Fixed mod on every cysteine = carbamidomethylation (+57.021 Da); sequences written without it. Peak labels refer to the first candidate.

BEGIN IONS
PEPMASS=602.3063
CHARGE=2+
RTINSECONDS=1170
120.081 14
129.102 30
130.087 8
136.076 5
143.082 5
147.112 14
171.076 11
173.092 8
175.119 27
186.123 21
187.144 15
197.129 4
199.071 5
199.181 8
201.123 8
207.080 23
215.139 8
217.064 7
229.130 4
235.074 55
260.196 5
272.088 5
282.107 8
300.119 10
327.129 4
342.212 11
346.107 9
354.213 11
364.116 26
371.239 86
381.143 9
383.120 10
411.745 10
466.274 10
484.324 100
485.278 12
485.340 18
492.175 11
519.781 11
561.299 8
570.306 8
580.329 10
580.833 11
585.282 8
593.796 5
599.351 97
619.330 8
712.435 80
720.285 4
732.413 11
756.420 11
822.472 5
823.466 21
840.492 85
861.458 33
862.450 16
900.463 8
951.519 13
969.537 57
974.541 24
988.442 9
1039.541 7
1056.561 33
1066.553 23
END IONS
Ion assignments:
- y1 +R, 175.12
- y3 +PV, 371.24
- y4 +L, 484.32
- y5 +D, 599.35
- y6 +L, 712.44
- y7 +Q, 840.49
- y8 +E, 969.54
- y9 +S, 1056.56
- b2 +M(+15.99)S, 235.07
- b3 +E, 364.12
- b4 +Q, 492.18
- b6 +LD, 720.29
- y3-NH3, 354.21
- y7-NH3, 823.47
- y7-H2O++, 411.75
- y8-H2O, 951.52
- y9-NH3, 1039.54
- y9-H2O++, 519.78
- b2-CH4SO, 171.08
- b2-H2O, 217.06
- b3-CH4SO, 300.12
- b3-H2O, 346.11
- a2, 207.08
- precursor-CH4SO++, 570.31
- precursor-NH3++, 593.80
- int(PV), 197.13
Sequence: M(+15.99)SEQLDLPVR
Assignment confidence: 99%
Other possibilities: none
Modifications: oxidation on M1; Elemental formula: C50H86N14O18S; Monoisotopic mass: 1202.5965 Da; Cleavages seen: 8 of 9; Protein match: Importin-7 (IPO7, O95373); Residues: 44-53; Protein's organism: Homo sapiens; Order not shown by the fragments: P8-V9

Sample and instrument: The biological material was derived from Homo sapiens. Conditions of this sample: run type: fraction series; strain: HEK293; material: cells; fraction: 07. How were the ions fragmented? By HCD.